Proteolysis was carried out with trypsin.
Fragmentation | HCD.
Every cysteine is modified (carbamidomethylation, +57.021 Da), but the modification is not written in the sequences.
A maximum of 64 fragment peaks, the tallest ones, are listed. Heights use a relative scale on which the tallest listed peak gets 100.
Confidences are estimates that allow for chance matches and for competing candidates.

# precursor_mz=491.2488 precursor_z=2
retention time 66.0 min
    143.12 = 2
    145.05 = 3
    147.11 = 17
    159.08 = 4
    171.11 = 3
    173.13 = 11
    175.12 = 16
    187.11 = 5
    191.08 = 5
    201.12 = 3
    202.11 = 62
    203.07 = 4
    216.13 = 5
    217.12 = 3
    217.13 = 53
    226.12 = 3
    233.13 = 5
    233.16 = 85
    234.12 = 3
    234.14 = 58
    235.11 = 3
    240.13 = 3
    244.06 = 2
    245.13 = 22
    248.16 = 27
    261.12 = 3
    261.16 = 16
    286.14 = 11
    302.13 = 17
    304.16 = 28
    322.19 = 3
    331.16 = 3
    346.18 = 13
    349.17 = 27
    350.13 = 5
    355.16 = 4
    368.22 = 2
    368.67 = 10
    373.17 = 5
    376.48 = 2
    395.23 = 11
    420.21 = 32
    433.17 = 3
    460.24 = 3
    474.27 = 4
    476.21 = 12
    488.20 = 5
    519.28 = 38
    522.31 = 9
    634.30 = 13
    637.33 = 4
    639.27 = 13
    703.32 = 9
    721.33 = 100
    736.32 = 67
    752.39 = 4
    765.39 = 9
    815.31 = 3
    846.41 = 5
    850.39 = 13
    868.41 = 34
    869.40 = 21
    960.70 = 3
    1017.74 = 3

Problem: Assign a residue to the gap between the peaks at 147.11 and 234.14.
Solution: The step is 87.03; serine (S) has residue mass 87.03 and matches it.

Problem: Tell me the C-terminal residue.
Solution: K (lysine).

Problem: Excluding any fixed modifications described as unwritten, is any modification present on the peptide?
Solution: Nope.

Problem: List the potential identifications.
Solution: LFSDVADSK (99%)

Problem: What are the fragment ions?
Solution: {"y(1)": 147.11, "y(2)": 234.14, "y(3)": 349.17, "y(4)": 420.21, "y(5)": 519.28, "y(6)": 634.30, "y(7)": 721.33, "y(8)": 868.41, "b(2)": 261.16, "y(2)-H2O": 216.13, "y(2)-NH3": 217.12, "y(3)-H2O": 331.16, "y(7)-H2O": 703.32, "y(8)-H2O": 850.39, "a(2)": 233.16, "internal VA-CO": 143.12, "internal VA": 171.11, "internal SD": 203.07, "internal FS": 235.11, "internal DVA": 286.14, "internal SDV": 302.13, "internal FSD": 350.13, "internal SDVA": 373.17}

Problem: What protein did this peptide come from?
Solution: Uncharacterized protein (Bd1355, Q6MNA5, Bdellovibrio bacteriovorus), residues 720 to 728.

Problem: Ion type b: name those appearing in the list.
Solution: b2.

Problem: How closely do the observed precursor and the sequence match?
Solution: A theoretical m/z of 491.2480 puts the error at +1.6 ppm.